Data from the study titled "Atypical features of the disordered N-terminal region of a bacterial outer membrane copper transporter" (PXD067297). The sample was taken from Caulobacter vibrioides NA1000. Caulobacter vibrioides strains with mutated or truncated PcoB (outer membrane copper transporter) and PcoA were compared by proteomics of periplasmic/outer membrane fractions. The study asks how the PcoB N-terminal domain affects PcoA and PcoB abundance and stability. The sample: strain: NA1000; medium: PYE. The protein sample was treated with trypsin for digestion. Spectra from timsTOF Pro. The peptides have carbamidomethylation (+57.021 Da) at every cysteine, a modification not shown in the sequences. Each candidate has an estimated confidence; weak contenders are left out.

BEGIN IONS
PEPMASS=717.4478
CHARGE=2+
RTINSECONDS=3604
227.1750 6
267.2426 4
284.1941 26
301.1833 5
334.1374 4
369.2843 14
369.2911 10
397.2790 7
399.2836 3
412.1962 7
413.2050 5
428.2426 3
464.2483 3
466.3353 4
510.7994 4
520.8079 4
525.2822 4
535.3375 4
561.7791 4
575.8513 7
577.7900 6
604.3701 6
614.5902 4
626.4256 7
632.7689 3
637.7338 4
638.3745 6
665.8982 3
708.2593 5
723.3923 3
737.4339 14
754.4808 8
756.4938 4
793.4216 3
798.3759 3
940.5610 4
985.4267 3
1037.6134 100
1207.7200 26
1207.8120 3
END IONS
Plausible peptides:
1. LIGLPWQLIVGPK (0.99)
Mods: none
Error: +0.3 ppm
Matched intensity: 72%
Cleavages seen: 7 of 12
From protein: Proline--tRNA ligase (proS, B8GWT1)
Position in protein: 396-408
Measured neutral mass: 1432.881 Da
Termini: one end was not made by the enzyme
Residues whose order the peaks leave open: L8-V10, G11-K13
Interpreted peaks:
- b2, 227.1750
- b3, 284.1941
- y3, 301.1833
- a4, 369.2843
- b4, 397.2790
- int. PWQ, 412.1962
- y9-NH3++, 510.7994
- int. LPWQ, 525.2822
- y10++, 575.8513
- y11++, 604.3701
- y6, 626.4256
- int. PWQLIV, 737.4339
- y7, 754.4808
- y8, 940.5610
- y9, 1037.6134
- y11, 1207.7200